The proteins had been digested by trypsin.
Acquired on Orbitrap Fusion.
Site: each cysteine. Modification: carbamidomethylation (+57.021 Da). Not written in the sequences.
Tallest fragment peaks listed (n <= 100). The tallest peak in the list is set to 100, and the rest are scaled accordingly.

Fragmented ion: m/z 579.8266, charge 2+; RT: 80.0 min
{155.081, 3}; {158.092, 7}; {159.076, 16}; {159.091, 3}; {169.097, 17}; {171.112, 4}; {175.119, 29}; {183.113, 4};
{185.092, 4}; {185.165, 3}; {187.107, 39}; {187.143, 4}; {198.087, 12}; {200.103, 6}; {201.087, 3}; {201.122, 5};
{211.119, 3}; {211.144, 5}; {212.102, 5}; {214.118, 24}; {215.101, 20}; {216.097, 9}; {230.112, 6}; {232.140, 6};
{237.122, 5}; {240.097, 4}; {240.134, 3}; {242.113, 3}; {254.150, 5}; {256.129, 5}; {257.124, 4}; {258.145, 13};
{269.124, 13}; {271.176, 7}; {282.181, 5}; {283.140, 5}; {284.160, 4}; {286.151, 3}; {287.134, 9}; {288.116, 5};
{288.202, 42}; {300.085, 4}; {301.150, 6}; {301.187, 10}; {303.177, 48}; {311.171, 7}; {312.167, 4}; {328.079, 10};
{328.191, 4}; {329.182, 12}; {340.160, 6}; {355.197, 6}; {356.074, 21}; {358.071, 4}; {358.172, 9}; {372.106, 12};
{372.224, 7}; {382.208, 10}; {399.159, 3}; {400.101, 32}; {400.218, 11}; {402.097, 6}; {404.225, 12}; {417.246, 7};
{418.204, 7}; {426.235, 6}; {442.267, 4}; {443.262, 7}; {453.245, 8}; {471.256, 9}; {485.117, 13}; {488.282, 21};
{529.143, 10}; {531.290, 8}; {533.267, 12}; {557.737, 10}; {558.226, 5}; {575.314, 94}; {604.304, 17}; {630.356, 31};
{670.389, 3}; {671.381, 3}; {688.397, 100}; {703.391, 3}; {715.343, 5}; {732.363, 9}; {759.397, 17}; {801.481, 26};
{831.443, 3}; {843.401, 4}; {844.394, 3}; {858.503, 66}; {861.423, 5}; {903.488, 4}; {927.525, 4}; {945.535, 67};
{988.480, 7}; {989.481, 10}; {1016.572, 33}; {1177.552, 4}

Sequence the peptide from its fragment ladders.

Precursor record: m/z 579.8266 | charge 2+ | neutral mass 1157.639 Da.

Beginning at water plus a proton (19.018), read the y ions from the C-terminus:
y1 175.119: +156.101 = R
y2 288.202: +113.083 = L/I
y3 417.246: +129.044 = E
y4 488.282: +71.036 = A
y5 575.314: +87.032 = S
y6 688.397: +113.083 = L/I
y7 801.481: +113.084 = L/I
y8 858.503: +57.022 = G
y9 945.535: +87.032 = S
y10 1016.572: +71.037 = A
Gap from the last y ion to MH+: 142.07 = perhaps A + A

Stepping through the b ions from the N-terminus, beginning from a proton (1.007):
b 214.118: +213.111 = a gap consistent with G + R, or N + V
b 301.150: +87.032 = S
b 358.172: +57.022 = G
b 471.256: +113.084 = L/I

Sequence with mass gaps: <142.07>ASGLLSAELR. L = Leu or Ile.

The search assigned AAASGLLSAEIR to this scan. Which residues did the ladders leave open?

AA weighs 142.074, for the gap of 142.07.
The peptide's calculated mass is 1157.640 Da.

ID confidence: 0.99
Explained peaks: {"158.09": "y1-NH3", "159.08": "internal AS", "171.11": "internal GL", "175.12": "y1", "183.11": "internal LS-H2O", "198.09": "internal ASG-H2O", "201.09": "internal AE", "201.12": "internal LS", "212.10": "internal AAS-H2O", "214.12": "b3", "216.10": "internal ASG", "230.11": "internal AAS", "240.13": "internal SGL-H2O", "258.15": "internal SGL", "271.18": "y2-NH3", "283.14": "b4-H2O", "287.13": "internal AASG", "288.12": "internal SAE", "288.20": "y2", "301.15": "b4", "329.18": "internal ASGL", "340.16": "b5-H2O", "358.17": "b5", "400.22": "y3-NH3", "417.25": "y3", "443.26": "a6", "453.25": "b6-H2O", "471.26": "b6", "488.28": "y4", "575.31": "y5", "670.39": "y6-H2O", "688.40": "y6", "801.48": "y7", "858.50": "y8", "927.53": "y9-H2O", "945.54": "y9", "1016.57": "y10"}
Probably co-isolated: DVLSAAGMGAQQAETAGR/3 at m/z 578.28, with b2 215.10, y2 232.14, y3 303.18, y4 404.23, y5 533.27, y6 604.30, y7 732.36, y10 988.48